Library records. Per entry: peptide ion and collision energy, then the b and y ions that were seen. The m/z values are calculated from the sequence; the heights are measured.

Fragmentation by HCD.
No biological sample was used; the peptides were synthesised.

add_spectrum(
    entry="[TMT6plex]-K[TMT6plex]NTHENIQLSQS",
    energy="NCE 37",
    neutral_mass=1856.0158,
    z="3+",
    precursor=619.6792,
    mz=np.array([106.050, 234.108, 321.140, 351.239, 401.763, 470.292, 534.814, 587.428, 591.835, 648.377, 701.471, 712.407, 768.949, 802.519, 939.578]),
    ab=np.array([6, 9, 4, 1, 6, 26, 33, 2, 100, 46, 1, 38, 3, 1, 1]),
    label=["y1", "y2", "y3", "b2^2", "b3^2", "b4^2", "b5^2", "b1", "b6^2", "b7^2", "b2", "b8^2", "b9^2", "b3", "b4"]
)

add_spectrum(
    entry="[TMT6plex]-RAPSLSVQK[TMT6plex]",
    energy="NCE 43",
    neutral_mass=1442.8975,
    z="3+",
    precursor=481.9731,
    mz=np.array([193.639, 252.671, 277.684, 321.200, 376.276, 377.742, 386.271, 402.263, 421.258, 457.308, 470.793, 504.334, 534.822, 554.361, 603.403, 641.393, 690.435, 754.477, 803.519, 841.509, 940.578, 987.604, 1068.636]),
    ab=np.array([22, 2, 4, 28, 100, 13, 21, 3, 40, 11, 9, 83, 8, 3, 42, 10, 25, 8, 3, 15, 4, 4, 4]),
    label=["b1^2", "y2^2", "b3^2", "b4^2", "y1", "b5^2", "b1", "y5^2", "b6^2", "b2", "b7^2", "y2", "b8^2", "b3", "y3", "b4", "y4", "b5", "y5", "b6", "b7", "y7", "b8"]
)

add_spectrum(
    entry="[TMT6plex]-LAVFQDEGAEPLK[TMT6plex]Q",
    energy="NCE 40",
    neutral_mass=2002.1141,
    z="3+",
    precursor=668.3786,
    mz=np.array([147.076, 343.254, 357.739, 414.291, 504.334, 513.360, 617.418, 660.428, 714.471, 788.487, 843.514, 903.514, 971.572, 1032.556, 1089.578, 1160.615]),
    ab=np.array([13, 17, 15, 41, 41, 100, 16, 44, 71, 22, 5, 27, 5, 6, 7, 4]),
    label=["y1", "b1", "y4^2", "b2", "y2", "b3", "y3", "b4", "y4", "b5", "y5", "b6", "y7", "b7", "b8", "b9"]
)

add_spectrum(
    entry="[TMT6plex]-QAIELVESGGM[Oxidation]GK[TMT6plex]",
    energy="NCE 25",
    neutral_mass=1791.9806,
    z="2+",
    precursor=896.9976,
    mz=np.array([358.229, 376.276, 429.266, 433.297, 542.350, 637.354, 671.393, 694.376, 781.408, 784.477, 883.545, 910.450, 1009.519, 1012.588, 1099.620, 1122.603, 1156.641, 1213.663, 1251.645, 1364.729, 1435.766]),
    ab=np.array([73, 20, 73, 33, 93, 13, 93, 33, 60, 87, 100, 87, 47, 73, 27, 40, 7, 13, 53, 27, 33]),
    label=["b1", "y1", "b2", "y2", "b3", "y4", "b4", "y5", "y6", "b5", "b6", "y7", "y8", "b7", "b8", "y9", "b9", "b10", "y10", "y11", "y12"]
)